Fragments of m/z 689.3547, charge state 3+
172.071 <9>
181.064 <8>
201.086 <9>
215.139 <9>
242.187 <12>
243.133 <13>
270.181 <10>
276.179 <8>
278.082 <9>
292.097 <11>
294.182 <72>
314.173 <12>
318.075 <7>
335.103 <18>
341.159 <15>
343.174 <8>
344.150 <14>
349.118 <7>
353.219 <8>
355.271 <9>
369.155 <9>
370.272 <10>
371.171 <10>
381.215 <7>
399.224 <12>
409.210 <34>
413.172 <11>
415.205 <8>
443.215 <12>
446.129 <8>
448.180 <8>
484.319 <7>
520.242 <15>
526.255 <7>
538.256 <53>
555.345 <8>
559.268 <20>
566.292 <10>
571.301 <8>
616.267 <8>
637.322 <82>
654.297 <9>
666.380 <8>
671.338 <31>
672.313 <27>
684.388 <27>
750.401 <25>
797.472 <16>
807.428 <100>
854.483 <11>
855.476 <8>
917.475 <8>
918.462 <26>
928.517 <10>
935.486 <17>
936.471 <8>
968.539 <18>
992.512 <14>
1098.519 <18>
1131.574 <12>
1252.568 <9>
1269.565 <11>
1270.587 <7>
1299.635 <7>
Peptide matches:
1) LKLEAELGNM(+31.99)QGLVEDFK 0.90
Modifications: dioxidation on M10; Molecular formula: C90H148N22O31S; Error: +1.0 ppm; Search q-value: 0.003; Species: Homo sapiens; Precursor neutral mass: 2065.042 Da; Order not fixed by the main ion series: L1-K2, G8-N9, F17-K18
Identified fragments: int(GN) 172.071 | int(EA) 201.086 | int(LE-CO) 215.139 | b2 242.187 | int(LE) 243.133 | int(GLV) 270.181 | int(NM(+31.99)) 278.082 | int(M(+31.99)Q) 292.097 | y2 294.182 | int(LEA) 314.173 | int(GNM(+31.99)) 335.103 | int(M(+31.99)QG) 349.118 | b3 355.271 | int(GLVE) 399.224 | y3 409.210 | int(LEAE) 443.215 | b4 484.319 | y4-H2O 520.242 | y4 538.256 | b5 555.345 | b10 2+ 566.292 | y5 637.322 | b6-H2O 666.380 | b6 684.388 | y6 750.401 | b7 797.472 | y7 807.428 | y8-H2O 917.475 | y8-NH3 918.462 | y8 935.486 | b9 968.539 | y9 1098.519 | b10 1131.574 | y11-NH3 1252.568 | y11 1269.565 | b12-NH3 1299.635

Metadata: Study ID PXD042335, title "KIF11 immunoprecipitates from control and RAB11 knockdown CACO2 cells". Sample organism: Homo sapiens. The enzyme used for digestion was trypsin. Acquisition details: instrument Q Exactive HF, fragmentation HCD.